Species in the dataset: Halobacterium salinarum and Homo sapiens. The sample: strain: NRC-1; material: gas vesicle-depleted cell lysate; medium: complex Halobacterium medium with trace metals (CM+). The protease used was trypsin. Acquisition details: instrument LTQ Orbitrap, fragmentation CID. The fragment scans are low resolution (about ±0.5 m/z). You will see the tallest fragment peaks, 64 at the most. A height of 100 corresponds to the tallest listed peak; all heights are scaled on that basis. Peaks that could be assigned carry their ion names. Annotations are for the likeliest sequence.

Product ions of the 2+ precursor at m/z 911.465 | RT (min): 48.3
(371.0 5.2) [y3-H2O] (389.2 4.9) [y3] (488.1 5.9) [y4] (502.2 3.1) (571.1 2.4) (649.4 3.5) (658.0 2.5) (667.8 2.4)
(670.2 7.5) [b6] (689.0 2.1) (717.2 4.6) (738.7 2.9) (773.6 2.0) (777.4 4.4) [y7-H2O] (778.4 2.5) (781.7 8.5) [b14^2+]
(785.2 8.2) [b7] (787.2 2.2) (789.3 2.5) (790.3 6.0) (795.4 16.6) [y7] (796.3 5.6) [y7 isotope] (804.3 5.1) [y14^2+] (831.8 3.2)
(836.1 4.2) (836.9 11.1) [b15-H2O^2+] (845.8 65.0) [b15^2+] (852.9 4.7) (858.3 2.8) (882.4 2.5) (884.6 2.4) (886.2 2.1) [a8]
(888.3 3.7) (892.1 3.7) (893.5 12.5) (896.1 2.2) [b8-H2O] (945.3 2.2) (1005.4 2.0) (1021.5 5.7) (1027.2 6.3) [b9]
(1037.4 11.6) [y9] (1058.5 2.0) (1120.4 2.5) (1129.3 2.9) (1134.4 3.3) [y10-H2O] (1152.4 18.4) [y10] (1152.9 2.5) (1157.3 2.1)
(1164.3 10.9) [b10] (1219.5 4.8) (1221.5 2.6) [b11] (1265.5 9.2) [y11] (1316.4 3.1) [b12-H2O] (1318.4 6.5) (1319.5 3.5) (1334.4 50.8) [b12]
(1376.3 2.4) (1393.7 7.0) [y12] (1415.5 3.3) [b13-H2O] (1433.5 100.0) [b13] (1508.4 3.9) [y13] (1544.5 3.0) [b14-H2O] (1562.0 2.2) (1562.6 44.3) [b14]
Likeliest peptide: VDVDQLDELHGLVEQL [99%]
Theoretical neutral mass: 1820.9156 Da
Matched intensity: 78%
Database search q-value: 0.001
Measured neutral mass: 1820.915 Da
Peptide ends: one end was not made by the enzyme
Residues the ladder does not order: V1-D2, E8-L9